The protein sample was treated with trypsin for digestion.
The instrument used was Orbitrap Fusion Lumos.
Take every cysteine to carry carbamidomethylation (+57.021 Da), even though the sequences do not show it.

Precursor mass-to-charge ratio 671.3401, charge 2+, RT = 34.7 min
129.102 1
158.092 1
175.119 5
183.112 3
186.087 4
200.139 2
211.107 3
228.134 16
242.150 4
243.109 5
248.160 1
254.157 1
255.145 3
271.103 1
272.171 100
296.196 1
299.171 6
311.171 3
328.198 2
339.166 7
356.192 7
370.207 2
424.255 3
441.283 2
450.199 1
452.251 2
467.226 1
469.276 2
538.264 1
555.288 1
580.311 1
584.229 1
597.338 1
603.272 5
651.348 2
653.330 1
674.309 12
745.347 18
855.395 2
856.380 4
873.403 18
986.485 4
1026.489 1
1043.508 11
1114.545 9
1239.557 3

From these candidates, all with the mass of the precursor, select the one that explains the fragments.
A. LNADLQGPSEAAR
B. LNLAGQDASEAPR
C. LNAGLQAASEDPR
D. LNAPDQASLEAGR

Answer C: LNAGLQAASEDPR.

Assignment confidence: 98%
Identified fragments:
272.171	y2
873.403	y8
745.347	y7
228.134	b2
674.309	y6
1043.508	y10
1114.545	y11
339.166	b4-NH3
356.192	b4
299.171	b3
603.272	y5
243.109	int NAG
175.119	y1
186.087	int NA
986.485	y9
856.380	y8-NH3
242.150	int LQ
211.107	b2-NH3
255.145	y2-NH3
200.139	a2
441.283	a5
469.276	b5
452.251	b5-NH3
370.207	int AGLQ
651.348	b7-NH3
328.198	a4
855.395	y8-H2O
580.311	b6-NH3
158.092	y1-NH3
1026.489	y10-NH3
597.338	b6